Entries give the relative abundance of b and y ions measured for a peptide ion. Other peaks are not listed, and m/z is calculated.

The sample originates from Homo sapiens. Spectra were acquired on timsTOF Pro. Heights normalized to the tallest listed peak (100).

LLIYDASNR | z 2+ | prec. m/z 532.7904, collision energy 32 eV
(227.175 : 14) "b2"
(289.162 : 5) "y2"
(340.259 : 4) "b3"
(376.194 : 9) "y3"
(447.231 : 48) "y4"
(562.258 : 41) "y5"
(618.350 : 2) "b5"
(725.321 : 100) "y6"
(838.405 : 79) "y7"
(951.489 : 13) "y8"

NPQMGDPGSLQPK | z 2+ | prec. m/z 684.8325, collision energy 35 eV
(244.166 : 16) "y2"
(372.224 : 45) "y3"
(643.250 : 33) "b6"
(726.414 : 61) "y7"
(797.325 : 100) "b8"
(898.463 : 99) "y9"
(997.441 : 52) "b10"
(1029.503 : 7) "y10"

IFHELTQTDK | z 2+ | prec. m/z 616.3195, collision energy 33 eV
(262.140 : 20) "y2"
(363.187 : 18) "y3"
(398.219 : 96) "b3"
(491.246 : 33) "y4"
(527.261 : 68) "b4"
(592.294 : 31) "y5"
(640.345 : 24) "b5"
(705.378 : 100) "y6"
(741.393 : 17) "b6"
(834.420 : 96) "y7"
(869.452 : 19) "b7"
(970.499 : 20) "b8"
(971.479 : 53) "y8"
(1085.526 : 17) "b9"
(1118.548 : 13) "y9"

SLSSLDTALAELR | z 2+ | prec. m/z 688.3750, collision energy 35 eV
(488.271 : 45) "b5"
(488.283 : 50) "y4"
(601.367 : 21) "y5"
(672.404 : 41) "y6"
(773.452 : 25) "y7"
(775.383 : 24) "b8"
(888.467 : 96) "b9"
(888.479 : 100) "y8"
(1001.563 : 45) "y9"
(1088.595 : 35) "y10"
(1175.627 : 71) "y11"

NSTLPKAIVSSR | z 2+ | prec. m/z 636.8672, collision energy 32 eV
(202.082 : 44) "b2"
(303.130 : 27) "b3"
(416.214 : 36) "b4"
(857.520 : 100) "y8"
(970.604 : 22) "y9"
(1071.652 : 13) "y10"

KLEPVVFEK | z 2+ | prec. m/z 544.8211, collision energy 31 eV
(276.155 : 16) "y2"
(371.229 : 100) "b3"
(423.224 : 71) "y3"
(468.282 : 42) "b4"
(522.292 : 44) "y4"
(567.350 : 33) "b5"
(621.361 : 19) "y5"
(666.419 : 49) "b6"
(718.413 : 83) "y6"
(813.487 : 22) "b7"
(847.456 : 39) "y7"
(960.540 : 54) "y8"

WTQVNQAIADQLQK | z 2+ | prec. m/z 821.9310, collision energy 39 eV
(288.134 : 57) "b2"
(388.255 : 36) "y3"
(416.193 : 37) "b3"
(515.261 : 86) "b4"
(516.314 : 62) "y4"
(629.304 : 33) "b5"
(631.341 : 23) "y5"
(702.378 : 63) "y6"
(757.363 : 31) "b6"
(815.462 : 68) "y7"
(828.400 : 29) "b7"
(886.499 : 52) "y8"
(941.484 : 33) "b8"
(1012.521 : 37) "b9"
(1014.558 : 37) "y9"
(1127.548 : 18) "b10"
(1128.601 : 100) "y10"
(1227.669 : 43) "y11"
(1368.691 : 25) "b12"

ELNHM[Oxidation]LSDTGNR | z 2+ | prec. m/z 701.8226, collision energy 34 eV
(346.183 : 71) "y3"
(649.290 : 67) "y6"
(762.374 : 73) "y7"
(909.409 : 45) "y8"
(956.414 : 45) "b8"
(1057.462 : 100) "b9"
(1228.526 : 35) "b11"

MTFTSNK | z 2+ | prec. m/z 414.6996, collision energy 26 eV
(261.156 : 47) "y2"
(348.188 : 43) "y3"
(449.235 : 38) "y4"
(596.304 : 52) "y5"
(682.286 : 45) "b6"
(697.352 : 100) "y6"

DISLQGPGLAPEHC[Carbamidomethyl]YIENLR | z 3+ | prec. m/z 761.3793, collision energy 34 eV
(288.203 : 85) "y2"
(316.150 : 78) "b3"
(429.234 : 94) "b4"
(614.314 : 68) "b6"
(665.814 : 100) "y10++"
(807.436 : 8) "y6"
(834.912 : 97) "y14++"
(863.422 : 98) "y15++"
(881.473 : 55) "b9"
(927.452 : 70) "y16++"
(983.994 : 30) "y17++"
(1027.510 : 86) "y18++"
(1104.526 : 20) "y8"
(1233.568 : 38) "y9"
(1330.621 : 70) "y10"

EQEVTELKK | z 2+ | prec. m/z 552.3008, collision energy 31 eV
(258.108 : 6) "b2"
(275.208 : 31) "y2"
(387.151 : 23) "b3"
(388.292 : 44) "y3"
(517.334 : 35) "y4"
(587.267 : 12) "b5"
(618.382 : 100) "y5"
(716.310 : 8) "b6"
(717.451 : 27) "y6"
(846.493 : 80) "y7"
(957.489 : 16) "b8"
(974.552 : 8) "y8"

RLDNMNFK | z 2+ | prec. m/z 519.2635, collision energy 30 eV
(294.181 : 78) "y2"
(385.219 : 69) "b3"
(499.262 : 100) "b4"
(630.303 : 74) "b5"
(744.346 : 56) "b6"
(768.334 : 49) "y6"
(881.419 : 77) "y7"
(891.414 : 58) "b7"